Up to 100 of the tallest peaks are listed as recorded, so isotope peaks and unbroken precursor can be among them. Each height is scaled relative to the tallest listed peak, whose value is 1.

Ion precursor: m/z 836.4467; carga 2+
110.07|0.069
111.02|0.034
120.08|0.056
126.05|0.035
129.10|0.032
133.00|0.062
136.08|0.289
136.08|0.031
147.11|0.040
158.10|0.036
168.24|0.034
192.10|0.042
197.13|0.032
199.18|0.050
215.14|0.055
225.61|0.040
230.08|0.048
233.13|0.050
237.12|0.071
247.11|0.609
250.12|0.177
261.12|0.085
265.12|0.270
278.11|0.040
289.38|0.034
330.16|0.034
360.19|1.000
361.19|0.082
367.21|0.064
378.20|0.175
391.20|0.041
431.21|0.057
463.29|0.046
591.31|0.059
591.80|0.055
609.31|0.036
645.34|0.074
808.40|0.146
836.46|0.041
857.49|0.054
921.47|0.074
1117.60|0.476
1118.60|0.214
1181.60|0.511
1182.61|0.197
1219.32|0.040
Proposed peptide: YTLLPYLYTLM[Oxidation]HK
Confidence: confident
Monoisotopic mass: 1670.8742 Da | Error: +2.8 ppm | Backbone bonds with an ion: 8 of 12 | Order taken from the database: Y1-T2, P5-Y6, T9-L10, M11-H12
Assigned peaks: 147.11 -> y1, 431.21 -> y3, 645.34 -> y5, 808.40 -> y6, 921.47 -> y7, 1181.60 -> y9, 591.31 -> y9^2+, 265.12 -> b2, 378.20 -> b3, 129.10 -> y1-18, 367.21 -> y3-64, 857.49 -> y7-64, 1117.60 -> y9-64, 247.11 -> b2-18, 360.19 -> b3-18, 237.12 -> a2, 197.13 -> internal TL-18, 215.14 -> internal TL, 233.13 -> internal PY-28, 261.12 -> internal PY, 110.07 -> H immonium, 136.08 -> Y immonium, 361.19 -> b3-18 isotope, 1118.60 -> y9-64 isotope, 1182.61 -> y9 isotope

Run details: The sample originates from Homo sapiens. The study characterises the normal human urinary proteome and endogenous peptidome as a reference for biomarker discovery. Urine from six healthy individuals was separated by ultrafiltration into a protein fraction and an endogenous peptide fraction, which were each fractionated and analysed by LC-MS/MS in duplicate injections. Sample details: material: urine; clinical group: healthy; extract: protein fraction (ultrafiltration retentate, digested); fraction: fraction 6; method: LC-MS/MS, Q Exactive. How were the ions fragmented? By HCD.